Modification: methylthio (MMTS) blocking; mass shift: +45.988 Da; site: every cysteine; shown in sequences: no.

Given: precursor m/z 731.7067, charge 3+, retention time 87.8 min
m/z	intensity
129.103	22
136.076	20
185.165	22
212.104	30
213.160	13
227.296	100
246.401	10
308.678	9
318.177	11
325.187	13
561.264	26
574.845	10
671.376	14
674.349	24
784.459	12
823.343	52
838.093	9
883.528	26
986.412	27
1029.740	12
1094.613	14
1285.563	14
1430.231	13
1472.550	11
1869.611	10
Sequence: VIDGKGTLVPNLYCIGDANGK
Match probability: 0.99
Alternative assignments: none close
Mass error: +0.6 ppm | Matched intensity: 59% | Cleavages seen: 9 of 20 | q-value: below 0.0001 | Precursor neutral mass: 2192.098 Da
Annotated peaks:
- 318.177: y_3
- 561.264: y_6
- 674.349: y_7
- 823.343: y_8
- 986.412: y_9
- 213.160: b_2
- 671.376: b_7
- 784.459: b_8
- 883.528: b_9
- 129.103: y_1-H2O
- 185.165: a_2
- 212.104: int. PN
- 325.187: int. PNL
- 136.076: imm Y

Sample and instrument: Organism(s): Arabidopsis thaliana. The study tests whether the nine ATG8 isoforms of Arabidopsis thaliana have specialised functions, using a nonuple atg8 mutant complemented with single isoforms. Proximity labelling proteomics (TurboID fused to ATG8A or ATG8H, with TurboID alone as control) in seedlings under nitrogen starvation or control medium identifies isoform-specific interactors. Sample details: strain: Col-0; material: seedlings, 7-day-old; extract: streptavidin pull-down of biotinylated proteins, on-bead trypsin digest. The enzyme used for digestion was trypsin. Instrument used: Orbitrap Exploris 480. Fragmentation used: HCD.